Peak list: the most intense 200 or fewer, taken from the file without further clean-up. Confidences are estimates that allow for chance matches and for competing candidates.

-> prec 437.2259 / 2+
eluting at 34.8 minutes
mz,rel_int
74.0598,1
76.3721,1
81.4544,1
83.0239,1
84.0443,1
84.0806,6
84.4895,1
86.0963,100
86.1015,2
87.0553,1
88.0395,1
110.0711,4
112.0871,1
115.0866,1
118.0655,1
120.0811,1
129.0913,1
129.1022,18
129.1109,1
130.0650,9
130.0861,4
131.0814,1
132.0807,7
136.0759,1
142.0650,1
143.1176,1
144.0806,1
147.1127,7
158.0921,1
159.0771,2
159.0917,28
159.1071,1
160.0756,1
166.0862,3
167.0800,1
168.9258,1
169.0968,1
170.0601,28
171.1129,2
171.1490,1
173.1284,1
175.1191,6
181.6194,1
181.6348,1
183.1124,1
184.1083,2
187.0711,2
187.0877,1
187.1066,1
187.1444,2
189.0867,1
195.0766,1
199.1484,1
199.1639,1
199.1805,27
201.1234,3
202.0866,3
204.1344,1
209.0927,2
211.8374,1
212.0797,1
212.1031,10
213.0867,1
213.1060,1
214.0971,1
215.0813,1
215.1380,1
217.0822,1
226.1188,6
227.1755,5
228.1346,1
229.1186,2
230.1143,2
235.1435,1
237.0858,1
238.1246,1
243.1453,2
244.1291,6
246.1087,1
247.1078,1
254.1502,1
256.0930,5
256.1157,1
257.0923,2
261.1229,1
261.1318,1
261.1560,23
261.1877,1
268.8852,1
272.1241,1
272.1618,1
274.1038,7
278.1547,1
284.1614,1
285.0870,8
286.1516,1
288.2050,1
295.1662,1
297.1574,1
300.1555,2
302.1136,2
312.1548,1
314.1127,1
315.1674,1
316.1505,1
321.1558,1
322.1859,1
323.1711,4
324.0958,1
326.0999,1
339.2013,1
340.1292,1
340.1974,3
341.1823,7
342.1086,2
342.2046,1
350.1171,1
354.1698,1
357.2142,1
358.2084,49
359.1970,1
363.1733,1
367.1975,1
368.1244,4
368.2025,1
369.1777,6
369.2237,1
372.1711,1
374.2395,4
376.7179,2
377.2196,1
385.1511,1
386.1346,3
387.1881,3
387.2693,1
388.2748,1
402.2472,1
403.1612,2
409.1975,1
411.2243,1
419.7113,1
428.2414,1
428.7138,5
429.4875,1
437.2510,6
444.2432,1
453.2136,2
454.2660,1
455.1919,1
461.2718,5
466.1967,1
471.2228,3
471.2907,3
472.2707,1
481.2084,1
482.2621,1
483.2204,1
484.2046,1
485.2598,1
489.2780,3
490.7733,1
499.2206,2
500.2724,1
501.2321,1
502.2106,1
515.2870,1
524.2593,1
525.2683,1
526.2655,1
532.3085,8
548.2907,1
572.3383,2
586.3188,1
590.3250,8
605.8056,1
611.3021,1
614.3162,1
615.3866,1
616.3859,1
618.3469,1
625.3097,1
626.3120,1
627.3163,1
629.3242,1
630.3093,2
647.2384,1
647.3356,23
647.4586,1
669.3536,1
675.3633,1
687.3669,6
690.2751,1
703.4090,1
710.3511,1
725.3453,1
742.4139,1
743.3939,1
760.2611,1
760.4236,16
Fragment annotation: 147.1127 is y1 +K | 261.1560 is y2 +N | 358.2084 is y3 +P | 471.2907 is y4 +I | 572.3383 is y5 +T | 687.3669 is y6 +D | 302.1136 is b2 +WD | 403.1612 is b3 +T | 129.1022 is y1-18 | 130.0861 is y1-17 | 243.1453 is y2-18 | 244.1291 is y2-17 | 340.1974 is y3-18 | 341.1823 is y3-17 | 454.2660 is y4-17 | 669.3536 is y6-18 | 385.1511 is b3-18 | 428.7138 is precursor-17^2+ | 184.1083 is PN-28 internal | 187.1444 is TI-28 internal | 189.0867 is DT-28 internal | 212.1031 is PN internal | 215.1380 is TI internal | 217.0822 is DT internal | 74.0598 is imm T | 84.0806 is imm K-17 | 86.0963 is imm L/I | 87.0553 is imm N | 88.0395 is imm D | 159.0917 is imm W | 213.1060 is PN internal M+1
Peptide candidates:
1. WDTIPNK (prob. 99%)
Molecular formula: C40H60N10O12 | Observed mass: 872.437 Da | Order not shown by the fragments: none

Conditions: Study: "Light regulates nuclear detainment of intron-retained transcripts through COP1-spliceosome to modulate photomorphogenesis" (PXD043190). The sample was obtained from Arabidopsis thaliana. Recorded for this sample: genotype: DCS3 overexpression (HA tag); treatment: immunoprecipitation bait DCS3 (HA tag). enzyme=trypsin. Recorded with HCD fragmentation (instrument: Orbitrap Fusion).